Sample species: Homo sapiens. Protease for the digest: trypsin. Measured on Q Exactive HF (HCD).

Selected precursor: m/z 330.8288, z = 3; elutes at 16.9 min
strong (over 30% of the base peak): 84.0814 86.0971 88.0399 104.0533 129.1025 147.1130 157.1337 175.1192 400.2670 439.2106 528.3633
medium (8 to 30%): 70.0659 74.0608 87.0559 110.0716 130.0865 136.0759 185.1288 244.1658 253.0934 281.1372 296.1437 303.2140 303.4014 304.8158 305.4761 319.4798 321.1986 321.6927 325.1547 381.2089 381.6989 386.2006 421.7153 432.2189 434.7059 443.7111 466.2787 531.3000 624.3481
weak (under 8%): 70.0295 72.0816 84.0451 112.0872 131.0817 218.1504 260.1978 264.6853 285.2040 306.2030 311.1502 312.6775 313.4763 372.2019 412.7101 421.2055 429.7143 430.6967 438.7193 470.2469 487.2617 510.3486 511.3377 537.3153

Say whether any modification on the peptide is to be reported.
Modifications to report: none.

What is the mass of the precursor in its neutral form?
A neutral mass of 989.465 Da follows from (m/z − 1.00728) × 3.

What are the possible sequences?
NDHSAYKR
Confidence: confident, 99%

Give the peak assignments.
84.0814  imm. K-NH3
87.0559  a_1
88.0399  imm. D
110.0716  imm. H
112.0872  imm. R-NH3
136.0759  imm. Y
175.1192  y_1
285.2040  y_2-H2O
303.2140  y_2
312.6775  y_5 2+
325.1547  prec-NH3 3+
372.2019  y_6-H2O 2+
381.2089  y_6 2+
429.7143  y_7-H2O 2+
438.7193  y_7 2+
466.2787  y_3
537.3153  y_4
624.3481  y_5

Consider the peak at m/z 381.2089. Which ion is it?
The peak at m/z 381.2089 is the ion y_6 2+, which here means the last 6 residues (HSAYKR), charge 2+.

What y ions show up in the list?
y1, y2, y3, y4, y5, y6 and y7.

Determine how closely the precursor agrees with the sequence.
The theoretical m/z is 330.8299, which gives an error of -3.3 ppm.